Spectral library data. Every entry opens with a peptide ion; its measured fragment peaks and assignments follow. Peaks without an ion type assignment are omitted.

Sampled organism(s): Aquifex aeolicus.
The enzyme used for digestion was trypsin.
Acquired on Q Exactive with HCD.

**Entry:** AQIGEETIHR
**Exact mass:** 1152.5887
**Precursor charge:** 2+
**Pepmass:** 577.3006
mz	I	ion
175.119	12	y1
183.077	25	b2-17
200.103	78	b2
477.752	13	y8^2
526.308	15	y4
655.350	15	y5
784.393	9	y6
841.416	100	y7
954.499	74	y8
Confidence: 99%

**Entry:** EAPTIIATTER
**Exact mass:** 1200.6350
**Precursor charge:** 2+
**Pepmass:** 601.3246
mz	I	ion
171.113	19	int(PT-28)
173.092	15	a2
175.119	9	y1
181.097	18	int(PT-18)
183.077	4	b2-18
187.144	2	int(TI-28)
199.108	22	int(PT)
199.181	3	int(II-28)
201.086	7	b2
215.139	2	int(TI)
227.175	3	int(II)
280.129	3	b3-18
294.181	17	int(PTI-18)
312.192	15	int(PTI)
381.177	13	b4-18
383.231	2	int(APTI)
399.187	2	b4
405.209	6	y3
425.275	5	int(PTII)
492.277	4	y9-18^2
494.260	9	b5-18
496.314	2	int(PTIIA)
501.285	31	y9^2
506.257	20	y4
512.273	2	b5
559.284	2	y5-18
577.294	72	y5
607.347	2	b6-18
672.369	3	y6-18
690.378	100	y6
803.462	47	y7
886.500	2	y8-18
904.509	34	y8
983.556	1	y9-18
1001.562	25	y9
Confidence: 99%

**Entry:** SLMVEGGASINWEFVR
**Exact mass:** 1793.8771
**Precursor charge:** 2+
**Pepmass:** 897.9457
mz	I	ion
173.129	29	a2
175.119	21	y1
201.123	65	b2
203.121	21	int(MV-28)
217.137	36	int(LM-28)
229.118	13	int(VE)
231.116	13	int(MV)
244.093	6	int(EGG)
245.132	23	int(LM)
274.187	6	y2
286.139	8	int(VEG)
332.164	64	b3
360.158	8	int(MVE)
403.238	6	a4
421.256	16	y3
431.231	11	b4
550.299	13	y4
736.377	11	y5
850.418	37	y6
963.509	16	y7
1050.536	42	y8
1121.575	19	y9
1178.595	35	y10
1235.615	100	y11
1364.659	94	y12
1463.729	29	y13
Confidence: 99%

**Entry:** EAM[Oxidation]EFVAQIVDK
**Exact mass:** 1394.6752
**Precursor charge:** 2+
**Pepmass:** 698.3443
mz	I	ion
262.140	42	y2
284.124	15	b3-64
313.189	12	int(AQI)
330.108	73	b3-18
341.219	15	int(QIV)
348.122	34	b3
361.207	20	y3
424.156	16	int(M[Oxidation]EF)
459.153	58	b4-18
474.293	20	y4
602.356	14	y5
606.220	21	b5-18
673.387	100	y6
772.457	84	y7
919.525	57	y8
1048.566	49	y9
Confidence: 99%